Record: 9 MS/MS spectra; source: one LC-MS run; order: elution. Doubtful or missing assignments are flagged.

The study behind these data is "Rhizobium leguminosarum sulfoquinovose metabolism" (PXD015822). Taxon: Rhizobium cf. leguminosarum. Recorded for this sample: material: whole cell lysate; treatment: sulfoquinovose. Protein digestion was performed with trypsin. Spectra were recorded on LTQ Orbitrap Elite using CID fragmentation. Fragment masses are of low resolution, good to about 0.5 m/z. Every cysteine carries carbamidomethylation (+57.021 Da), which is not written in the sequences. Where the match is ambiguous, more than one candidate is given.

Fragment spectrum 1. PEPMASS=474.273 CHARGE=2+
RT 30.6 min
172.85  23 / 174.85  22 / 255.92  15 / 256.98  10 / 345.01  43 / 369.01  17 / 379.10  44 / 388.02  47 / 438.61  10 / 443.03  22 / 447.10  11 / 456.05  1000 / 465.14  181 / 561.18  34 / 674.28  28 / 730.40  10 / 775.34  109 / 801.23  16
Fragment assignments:
* 561.18 = y5
* 674.28 = y6 +I
* 775.34 = y7 +T
* 388.02 = y7 2+
* 172.85 = b2 +AT
* 801.23 = b8
* 379.10 = y7-H2O 2+
* 465.14 = parent-H2O 2+
Candidate: ATTIETLAK (confidence 0.99)
Elemental formula: C41H74N10O15 | Explained intensity: 29% | Precursor neutral mass: 946.531 Da

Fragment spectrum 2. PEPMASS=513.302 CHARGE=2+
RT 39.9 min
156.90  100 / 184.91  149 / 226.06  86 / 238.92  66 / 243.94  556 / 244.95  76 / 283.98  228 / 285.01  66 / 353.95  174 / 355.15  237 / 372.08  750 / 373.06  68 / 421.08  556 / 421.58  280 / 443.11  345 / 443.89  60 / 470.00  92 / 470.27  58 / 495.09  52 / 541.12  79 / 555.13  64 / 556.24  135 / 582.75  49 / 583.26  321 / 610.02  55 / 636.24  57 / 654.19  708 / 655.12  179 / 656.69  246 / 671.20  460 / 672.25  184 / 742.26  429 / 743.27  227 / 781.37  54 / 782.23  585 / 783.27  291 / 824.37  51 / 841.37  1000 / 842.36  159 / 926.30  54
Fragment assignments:
* 243.94 = y2 +PK
* 372.08 = y3 +Q
* 443.11 = y4 +A
* 556.24 = y5 +L
* 671.20 = y6 +D
* 742.26 = y7 +A
* 841.37 = y8 +V
* 421.08 = y8 2+
* 184.91 = b2 +AI
* 283.98 = b3 +V
* 355.15 = b4 +A
* 470.00 = b5 +D
* 583.26 = b6 +L
* 654.19 = b7 +A
* 782.23 = b8 +Q
* 226.06 = y2-H2O
* 353.95 = y3-H2O
* 824.37 = y8-NH3
* 636.24 = b7-H2O
* 156.90 = a2
* 555.13 = a6
* 373.06 = y3 13C
* 655.12 = b7 13C
* 672.25 = y6 13C
* 743.27 = y7 13C
* 783.27 = b8 13C
* 842.36 = y8 13C
Candidate: AIVADLAQPK (confidence 0.99)
Elemental formula: C46H80N12O14 | Explained intensity: 87% | Precursor neutral mass: 1024.589 Da

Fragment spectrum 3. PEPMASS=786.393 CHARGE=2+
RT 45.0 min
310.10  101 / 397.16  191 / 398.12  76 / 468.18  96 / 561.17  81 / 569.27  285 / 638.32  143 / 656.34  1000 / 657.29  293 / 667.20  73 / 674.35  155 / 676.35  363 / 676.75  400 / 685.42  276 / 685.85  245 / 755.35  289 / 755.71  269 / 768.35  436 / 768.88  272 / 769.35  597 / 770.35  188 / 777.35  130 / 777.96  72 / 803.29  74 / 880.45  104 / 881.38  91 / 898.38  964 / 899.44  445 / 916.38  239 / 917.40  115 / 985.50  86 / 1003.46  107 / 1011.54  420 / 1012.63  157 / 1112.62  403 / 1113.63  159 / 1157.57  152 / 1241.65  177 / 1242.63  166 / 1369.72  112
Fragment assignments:
* 310.10 = y2 +YK
* 397.16 = y3 +S
* 468.18 = y4 +A
* 569.27 = y5 +T
* 656.34 = y6 +S
* 769.35 = y7 +L
* 898.38 = y8 +E
* 1011.54 = y9 +L
* 1112.62 = y10 +T
* 1241.65 = y11 +E
* 1369.72 = y12 +Q
* 685.42 = y12 2+
* 561.17 = b5
* 674.35 = b6 +L
* 803.29 = b7 +E
* 916.38 = b8 +L
* 1003.46 = b9 +S
* 638.32 = y6-H2O
* 880.45 = y8-H2O
* 676.35 = y12-H2O 2+
* 985.50 = b9-H2O
* 1157.57 = b11-H2O
* 777.35 = parent-H2O 2+
* 770.35 = y7 13C
* 899.44 = y8 13C
* 917.40 = b8 13C
* 1012.63 = y9 13C
* 1113.63 = y10 13C
* 1242.63 = y11 13C
Candidate: TTQETLELSTASYK (confidence 0.99)
Elemental formula: C67H110N16O27 | Explained intensity: 75% | Precursor neutral mass: 1570.771 Da

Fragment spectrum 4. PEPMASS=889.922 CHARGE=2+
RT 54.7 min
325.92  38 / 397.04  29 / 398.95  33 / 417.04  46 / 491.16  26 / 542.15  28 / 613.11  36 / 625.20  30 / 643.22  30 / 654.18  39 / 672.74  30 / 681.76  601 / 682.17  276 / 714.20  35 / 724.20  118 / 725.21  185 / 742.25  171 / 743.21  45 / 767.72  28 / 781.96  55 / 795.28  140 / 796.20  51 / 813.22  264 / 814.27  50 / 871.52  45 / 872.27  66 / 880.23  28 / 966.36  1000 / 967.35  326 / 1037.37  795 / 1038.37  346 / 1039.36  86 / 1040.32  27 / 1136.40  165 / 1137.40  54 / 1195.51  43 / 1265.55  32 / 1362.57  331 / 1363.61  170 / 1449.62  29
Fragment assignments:
* 491.16 = y4
* 654.18 = y5 +Y
* 966.36 = y8 +PNT
* 1037.37 = y9 +A
* 1136.40 = y10 +V
* 1265.55 = y11 +E
* 1362.57 = y12 +P
* 681.76 = y12 2+
* 1449.62 = y13 +S
* 781.96 = y14 2+ +L
* 417.04 = b4
* 643.22 = b6 +PE
* 742.25 = b7 +V
* 813.22 = b8 +A
* 672.74 = y12-H2O 2+
* 398.95 = b4-H2O
* 625.20 = b6-H2O
* 724.20 = b7-H2O
* 795.28 = b8-H2O
* 714.20 = a7
* 725.21 = y13 2+ or b7-NH3
* 743.21 = b7 13C
* 796.20 = b8-H2O 13C
* 814.27 = b8 13C
* 967.35 = y8 13C
* 1038.37 = y9 13C
* 1137.40 = y10 13C
* 1363.61 = y12 13C
Candidate: TDLSPEVAPNTYNAMR (confidence 0.99)
Elemental formula: C75H119N21O27S | Explained intensity: 88% | Precursor neutral mass: 1777.829 Da

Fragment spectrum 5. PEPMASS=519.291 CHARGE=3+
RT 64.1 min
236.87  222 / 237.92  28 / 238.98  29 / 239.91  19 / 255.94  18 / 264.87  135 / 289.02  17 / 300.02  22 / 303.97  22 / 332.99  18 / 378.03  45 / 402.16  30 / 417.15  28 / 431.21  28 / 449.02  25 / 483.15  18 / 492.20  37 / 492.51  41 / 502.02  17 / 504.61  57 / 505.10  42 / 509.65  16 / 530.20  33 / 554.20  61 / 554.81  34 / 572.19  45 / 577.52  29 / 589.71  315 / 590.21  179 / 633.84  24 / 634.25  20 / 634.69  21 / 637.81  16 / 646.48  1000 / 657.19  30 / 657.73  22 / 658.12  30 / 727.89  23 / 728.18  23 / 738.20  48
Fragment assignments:
* 303.97 = y2 +ER
* 417.15 = y3 +L
* 554.20 = y10 2+
* 589.71 = y11 2+ +A
* 646.48 = y12 2+ +L
* 727.89 = y13 2+ +Y
* 264.87 = b2 +TY
* 378.03 = b3 +L
* 449.02 = b4 +A
* 236.87 = a2
Candidate: TYLAVAHAAQLLER (confidence 0.99)
Elemental formula: C70H114N20O20 | Explained intensity: 65% | Precursor neutral mass: 1554.851 Da

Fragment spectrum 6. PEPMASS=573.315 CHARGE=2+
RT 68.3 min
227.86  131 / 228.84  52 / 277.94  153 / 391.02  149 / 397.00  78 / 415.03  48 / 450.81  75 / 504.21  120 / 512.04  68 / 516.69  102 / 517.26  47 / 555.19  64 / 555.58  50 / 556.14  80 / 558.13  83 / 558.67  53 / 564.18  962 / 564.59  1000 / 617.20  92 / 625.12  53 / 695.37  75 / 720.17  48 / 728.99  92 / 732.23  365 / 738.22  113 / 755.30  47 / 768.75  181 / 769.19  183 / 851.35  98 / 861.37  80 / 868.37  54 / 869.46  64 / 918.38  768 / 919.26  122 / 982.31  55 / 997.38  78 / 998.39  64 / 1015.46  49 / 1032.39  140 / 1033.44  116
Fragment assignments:
* 277.94 = y2 +MK
* 391.02 = y3 +I
* 504.21 = y4 +L
* 617.20 = y5 +L
* 732.23 = y6 +D
* 861.37 = y7 +E
* 918.38 = y8 +G
* 1032.39 = y9 +N
* 516.69 = y9 2+
* 227.86 = b2 +IN
* 755.30 = b7
* 868.37 = b8 +I
* 1015.46 = y9-NH3
* 397.00 = b4-NH3
* 512.04 = b5-NH3
* 625.12 = b6-NH3
* 738.22 = b7-NH3
* 851.35 = b8-NH3
* 982.31 = b9-NH3
* 564.59 = parent-H2O 2+
* 919.26 = y8 13C
* 1033.44 = y9 13C
Candidate: INGEDLLIMK (confidence 0.99)
Elemental formula: C50H88N12O16S | Explained intensity: 63% | Precursor neutral mass: 1144.615 Da

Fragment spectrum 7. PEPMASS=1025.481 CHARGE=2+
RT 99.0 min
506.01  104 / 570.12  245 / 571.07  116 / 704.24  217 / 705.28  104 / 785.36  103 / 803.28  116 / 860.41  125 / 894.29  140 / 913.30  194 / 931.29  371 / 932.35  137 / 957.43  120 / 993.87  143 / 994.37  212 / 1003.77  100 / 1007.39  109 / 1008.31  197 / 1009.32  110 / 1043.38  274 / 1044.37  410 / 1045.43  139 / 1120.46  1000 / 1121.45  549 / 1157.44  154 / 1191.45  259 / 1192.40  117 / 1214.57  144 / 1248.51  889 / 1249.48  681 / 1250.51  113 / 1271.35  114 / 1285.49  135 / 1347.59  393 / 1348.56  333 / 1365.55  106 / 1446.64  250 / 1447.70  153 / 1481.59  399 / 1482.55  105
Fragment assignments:
* 1043.38 = y9
* 894.29 = b9
* 1007.39 = b10 +I
Candidate: TFMGEEAAGISAVETAFYR (confidence 0.60)
Precursor neutral mass: 2048.947 Da

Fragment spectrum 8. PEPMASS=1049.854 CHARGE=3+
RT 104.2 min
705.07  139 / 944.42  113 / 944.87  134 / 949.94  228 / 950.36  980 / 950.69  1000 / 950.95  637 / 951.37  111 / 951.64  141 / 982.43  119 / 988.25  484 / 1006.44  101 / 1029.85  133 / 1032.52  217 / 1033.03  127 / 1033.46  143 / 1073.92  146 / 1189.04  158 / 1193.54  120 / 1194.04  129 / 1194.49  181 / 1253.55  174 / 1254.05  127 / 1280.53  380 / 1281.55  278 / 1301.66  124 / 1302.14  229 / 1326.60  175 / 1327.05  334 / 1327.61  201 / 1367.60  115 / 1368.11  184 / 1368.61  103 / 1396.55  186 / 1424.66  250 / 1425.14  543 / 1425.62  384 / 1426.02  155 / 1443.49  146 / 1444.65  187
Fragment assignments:
* 1280.53 = y11
* 1443.49 = y12 +Y
* 1189.04 = y20 2+
* 1444.65 = b13
* 1032.52 = b18 2+
* 1326.60 = b23-H2O 2+
* 1281.55 = y11 13C
Candidate: KSVLPVFEETNSILFYPVQYEGEESSR (confidence 0.60)
Precursor neutral mass: 3146.540 Da

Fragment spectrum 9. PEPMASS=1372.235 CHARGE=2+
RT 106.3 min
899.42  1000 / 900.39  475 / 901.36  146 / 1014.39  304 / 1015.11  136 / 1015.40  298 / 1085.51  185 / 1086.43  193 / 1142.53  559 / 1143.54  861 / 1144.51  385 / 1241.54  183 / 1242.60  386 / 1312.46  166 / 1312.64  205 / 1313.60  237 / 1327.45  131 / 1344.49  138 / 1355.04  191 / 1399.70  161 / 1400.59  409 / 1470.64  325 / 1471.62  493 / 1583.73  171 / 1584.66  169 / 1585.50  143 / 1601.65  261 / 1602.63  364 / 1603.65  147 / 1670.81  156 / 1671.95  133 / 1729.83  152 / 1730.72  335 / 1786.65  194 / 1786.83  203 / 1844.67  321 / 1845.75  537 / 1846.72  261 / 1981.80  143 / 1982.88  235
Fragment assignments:
* 899.42 = y8
* 1014.39 = y9 +D
* 1085.51 = y10 +A
* 1142.53 = y11 +G
* 1241.54 = y12 +V
* 1312.64 = y13 +A
* 1399.70 = y14 +S
* 1470.64 = y15 +A
* 1670.81 = y17 +TV
* 1981.80 = y20 +PVD
* 1344.49 = b15
* 1601.65 = b18 +SAV
* 1729.83 = b20 +GA
* 1844.67 = b21 +D
* 1583.73 = b18-H2O
* 900.39 = y8 13C
* 1584.66 = b18-H2O 13C
* 1671.95 = y17 13C
Candidate: AGVTAAFSGPVDTVASAVGADPSTQILLK (confidence 0.90)
Elemental formula: C121H199N31O41 | Explained intensity: 44% | Precursor neutral mass: 2742.455 Da